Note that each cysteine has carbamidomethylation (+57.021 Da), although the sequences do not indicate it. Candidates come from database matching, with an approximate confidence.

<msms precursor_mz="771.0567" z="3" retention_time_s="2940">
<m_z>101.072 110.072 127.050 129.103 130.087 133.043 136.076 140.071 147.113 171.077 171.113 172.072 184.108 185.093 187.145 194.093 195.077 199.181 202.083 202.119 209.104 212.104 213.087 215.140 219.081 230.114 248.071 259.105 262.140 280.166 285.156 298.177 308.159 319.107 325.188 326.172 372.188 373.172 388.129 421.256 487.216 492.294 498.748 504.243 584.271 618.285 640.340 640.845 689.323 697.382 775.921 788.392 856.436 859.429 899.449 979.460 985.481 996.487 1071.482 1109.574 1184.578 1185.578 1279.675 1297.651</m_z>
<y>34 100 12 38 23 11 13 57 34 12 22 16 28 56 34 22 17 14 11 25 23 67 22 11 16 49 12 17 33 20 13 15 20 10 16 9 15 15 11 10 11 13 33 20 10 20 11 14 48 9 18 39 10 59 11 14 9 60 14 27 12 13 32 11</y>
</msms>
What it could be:
  QTIGNSCGTIGLIHAVANNQDK - confident
Mods: only the fixed ones | Formula: C95H159N31O34S | Monoisotopic mass: 2310.1386 Da | Cleavages seen: 13 of 21 | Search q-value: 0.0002 | Measured neutral mass: 2310.148 Da | Stretches of unproven order: Q1-T2, I3-N5, S6-C7, G8-I10, G11-L12, N19-Q20
Labelled peaks: 101.072 -> a1, 110.072 -> Imm-H, 129.103 -> y1-H2O, 130.087 -> y1-NH3, 133.043 -> Imm-C(cam), 147.113 -> y1, 171.113 -> internal IG, 172.072 -> internal GN, 187.145 -> internal TI-CO, 202.083 -> internal NS, 202.119 -> a2, 209.104 -> internal HA, 212.104 -> b2-H2O, 213.087 -> b2-NH3, 215.140 -> internal TI, 230.114 -> b2, 248.071 -> internal SC, 259.105 -> internal GNS, 262.140 -> y2, 285.156 -> internal IGN, 319.107 -> internal CGT, 325.188 -> b3-H2O, 326.172 -> b3-NH3, 372.188 -> y3-H2O, 373.172 -> y3-NH3, 421.256 -> internal GLIH, 487.216 -> y4-NH3, 498.748 -> y9++, 504.243 -> y4, 584.271 -> b6-NH3, 618.285 -> y5, 640.340 -> y12++, 640.845 -> y12++ M+1, 689.323 -> y6, 775.921 -> y15++, 788.392 -> y7, 859.429 -> y8, 899.449 -> y17++, 979.460 -> y9-NH3, 996.487 -> y9, 1071.482 -> b11-H2O, 1109.574 -> y10, 1184.578 -> b12-H2O, 1185.578 -> b12-H2O M+1, 1279.675 -> y12, 1297.651 -> b13-H2O

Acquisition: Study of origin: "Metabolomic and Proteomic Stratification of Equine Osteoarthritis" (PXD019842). The sample analysed here came from Equus caballus. Sample details: material: synovial fluid; extract: ProteoMiner depleted. Cleavage enzyme: trypsin. Source instrument: Q Exactive.